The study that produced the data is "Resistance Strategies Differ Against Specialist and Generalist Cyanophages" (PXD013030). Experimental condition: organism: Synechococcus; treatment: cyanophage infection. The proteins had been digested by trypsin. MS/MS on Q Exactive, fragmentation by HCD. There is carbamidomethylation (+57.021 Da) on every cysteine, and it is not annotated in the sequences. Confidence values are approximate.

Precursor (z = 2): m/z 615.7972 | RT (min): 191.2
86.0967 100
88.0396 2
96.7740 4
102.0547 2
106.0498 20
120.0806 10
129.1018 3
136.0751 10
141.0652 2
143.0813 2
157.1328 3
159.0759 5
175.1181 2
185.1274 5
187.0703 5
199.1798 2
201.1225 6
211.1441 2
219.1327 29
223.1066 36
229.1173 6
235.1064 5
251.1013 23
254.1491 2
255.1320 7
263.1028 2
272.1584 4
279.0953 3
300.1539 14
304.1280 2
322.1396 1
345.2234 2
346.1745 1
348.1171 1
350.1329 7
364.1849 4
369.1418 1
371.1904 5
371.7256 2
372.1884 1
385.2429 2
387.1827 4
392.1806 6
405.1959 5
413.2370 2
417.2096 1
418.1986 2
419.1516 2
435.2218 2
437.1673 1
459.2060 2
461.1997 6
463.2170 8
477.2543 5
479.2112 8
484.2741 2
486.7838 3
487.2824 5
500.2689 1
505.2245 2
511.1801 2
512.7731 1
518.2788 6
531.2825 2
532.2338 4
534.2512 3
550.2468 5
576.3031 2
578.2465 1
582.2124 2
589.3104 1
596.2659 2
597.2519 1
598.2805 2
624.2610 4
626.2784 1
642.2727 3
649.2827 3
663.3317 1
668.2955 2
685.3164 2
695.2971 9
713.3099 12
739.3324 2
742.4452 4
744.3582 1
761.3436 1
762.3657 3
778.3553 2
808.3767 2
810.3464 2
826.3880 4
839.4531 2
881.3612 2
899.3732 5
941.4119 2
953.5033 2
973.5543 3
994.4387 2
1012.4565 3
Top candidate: SYLDYAIN(deam)ALS (99%)
PTMs: deamidation on N8; Formula: C56H83N11O20; Mass error: -1.4 ppm; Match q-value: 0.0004; Neutral mass: 1229.580 Da
Explained peaks:
  86.10 imm L/I
  88.04 y1-H2O
  106.05 y1
  136.08 imm Y
  157.13 internal AI-CO
  159.08 internal N(deam)A-CO
  185.13 internal AI
  187.07 internal N(deam)A
  201.12 y2-H2O
  219.13 y2
  223.11 a2
  229.12 internal LD
  235.11 internal YA
  251.10 b2
  272.16 y3-H2O
  279.10 internal DY
  300.15 internal AIN(deam)
  346.17 b3-H2O
  350.13 internal DYA
  364.18 b3
  371.19 internal AIN(deam)A
  387.18 y4-H2O
  392.18 internal YLD
  405.20 y4
  413.24 internal IN(deam)AL
  461.20 b4-H2O
  463.22 internal LDYA
  479.21 b4
  500.27 y5-H2O
  518.28 y5
  589.31 y6
  624.26 b5-H2O
  642.27 b5
  685.32 a6
  695.30 b6-H2O
  713.31 b6
  808.38 b7-H2O
  826.39 b7
  941.41 b8
  994.44 b9-H2O
  1012.46 b9